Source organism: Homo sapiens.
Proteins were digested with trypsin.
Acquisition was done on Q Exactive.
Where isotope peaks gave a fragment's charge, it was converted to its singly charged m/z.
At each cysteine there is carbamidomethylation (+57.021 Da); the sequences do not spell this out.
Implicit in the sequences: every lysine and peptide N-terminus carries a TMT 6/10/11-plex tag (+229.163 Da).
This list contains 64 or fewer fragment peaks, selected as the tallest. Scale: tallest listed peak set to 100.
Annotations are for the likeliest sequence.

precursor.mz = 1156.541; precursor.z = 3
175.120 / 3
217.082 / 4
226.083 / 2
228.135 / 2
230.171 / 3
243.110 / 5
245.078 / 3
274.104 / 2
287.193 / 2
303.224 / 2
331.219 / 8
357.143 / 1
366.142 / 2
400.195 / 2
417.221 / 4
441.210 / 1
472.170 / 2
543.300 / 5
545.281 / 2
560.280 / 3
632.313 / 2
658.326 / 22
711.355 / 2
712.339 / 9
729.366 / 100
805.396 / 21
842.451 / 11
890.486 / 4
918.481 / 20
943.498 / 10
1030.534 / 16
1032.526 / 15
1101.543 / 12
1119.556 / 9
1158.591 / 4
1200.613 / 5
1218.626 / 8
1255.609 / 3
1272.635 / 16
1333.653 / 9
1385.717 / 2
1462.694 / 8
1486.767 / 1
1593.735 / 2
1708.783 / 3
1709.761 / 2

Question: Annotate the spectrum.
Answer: 175.120 (y1) | 217.082 (internal DT) | 228.135 (internal LN) | 230.171 (cleaved tag) | 243.110 (internal NQ) | 245.078 (internal DE) | 274.104 (internal DTG) | 303.224 (a1) | 331.219 (b1) | 400.195 (y3-NH3) | 417.221 (y3) | 441.210 (internal PSQQ) | 543.300 (b3) | 545.281 (y4) | 632.313 (y5) | 658.326 (b4) | 711.355 (y6-H2O) | 712.339 (y6-NH3) | 729.366 (y6) | 805.396 (b5) | 842.451 (y7) | 890.486 (a6) | 918.481 (b6) | 943.498 (y8) | 1030.534 (y9) | 1032.526 (b7) | 1101.543 (b8-H2O) | 1119.556 (b8) | 1158.591 (y10) | 1200.613 (b9-H2O) | 1218.626 (b9) | 1255.609 (y11-NH3) | 1272.635 (y11) | 1333.653 (b10) | 1385.717 (y12) | 1462.694 (b11) | 1486.767 (y13) | 1593.735 (b12)

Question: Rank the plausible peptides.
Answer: {"TPDDFLNSVDEMDTGDTINQSTLPSQQNR": "99%"}

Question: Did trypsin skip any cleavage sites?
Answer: It has none.

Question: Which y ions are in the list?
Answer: y1, y3, y4, y5, y6, y7, y8, y9, y10, y11, y12 and y13.

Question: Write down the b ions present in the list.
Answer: b1, b3, b4, b5, b6, b7, b8, b9, b10, b11 and b12.

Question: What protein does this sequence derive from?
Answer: Transcriptional coactivator YAP1 (YAP1, P46937), residues 412 to 440.